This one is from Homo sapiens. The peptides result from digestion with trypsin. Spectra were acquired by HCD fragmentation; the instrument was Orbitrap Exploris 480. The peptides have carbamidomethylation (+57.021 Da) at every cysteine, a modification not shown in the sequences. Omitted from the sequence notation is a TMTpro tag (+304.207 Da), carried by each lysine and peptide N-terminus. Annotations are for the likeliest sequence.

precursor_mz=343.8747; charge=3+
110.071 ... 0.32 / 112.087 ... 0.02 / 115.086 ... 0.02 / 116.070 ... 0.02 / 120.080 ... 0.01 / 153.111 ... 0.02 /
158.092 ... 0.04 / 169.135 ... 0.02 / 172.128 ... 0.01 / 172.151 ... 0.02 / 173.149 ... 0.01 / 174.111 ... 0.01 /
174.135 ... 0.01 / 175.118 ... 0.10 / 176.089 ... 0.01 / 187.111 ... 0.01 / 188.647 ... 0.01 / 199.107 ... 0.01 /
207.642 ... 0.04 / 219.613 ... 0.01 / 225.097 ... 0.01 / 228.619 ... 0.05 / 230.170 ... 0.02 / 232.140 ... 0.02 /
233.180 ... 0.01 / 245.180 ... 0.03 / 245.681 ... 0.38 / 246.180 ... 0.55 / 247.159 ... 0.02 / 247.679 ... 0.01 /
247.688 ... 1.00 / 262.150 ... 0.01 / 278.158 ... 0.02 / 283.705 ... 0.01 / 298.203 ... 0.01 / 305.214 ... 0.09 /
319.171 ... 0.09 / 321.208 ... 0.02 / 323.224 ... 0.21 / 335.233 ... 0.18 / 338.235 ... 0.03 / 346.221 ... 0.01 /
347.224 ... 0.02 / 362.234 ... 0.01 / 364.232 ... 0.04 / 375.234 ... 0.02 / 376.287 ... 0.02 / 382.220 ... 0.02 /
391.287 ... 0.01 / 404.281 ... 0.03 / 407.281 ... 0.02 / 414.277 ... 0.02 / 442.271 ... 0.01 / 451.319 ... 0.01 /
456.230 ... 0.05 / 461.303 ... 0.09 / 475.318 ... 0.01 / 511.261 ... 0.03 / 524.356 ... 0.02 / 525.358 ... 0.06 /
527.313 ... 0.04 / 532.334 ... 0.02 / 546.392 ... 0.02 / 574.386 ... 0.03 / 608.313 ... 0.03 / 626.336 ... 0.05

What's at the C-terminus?
Arginine (R)

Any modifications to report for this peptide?
No.

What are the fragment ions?
y1 = 175.118, y2 = 232.140, y3 = 319.171, y4 = 456.230, y4²⁺ = 228.619, y6 = 626.336, b1 = 404.281, b2 = 461.303, b3 = 574.386, y1-NH3 = 158.092, y4-H2O²⁺ = 219.613, b4-H2O²⁺ = 347.224, a1 = 376.287, a3 = 546.392, imm. H = 110.071, imm. R-NH3 = 112.087, cleaved tag = 305.214

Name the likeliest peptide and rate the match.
{"VGIHSGR": "99%"}

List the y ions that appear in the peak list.
y1, y2, y3, y4 and y6.

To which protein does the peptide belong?
Adenylate cyclase type 5 (ADCY5, O95622), residues 563 to 569; number of other genes with the same peptide: 1.

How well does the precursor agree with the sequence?
By calculation the m/z is 343.8757, which means an error of -2.8 ppm.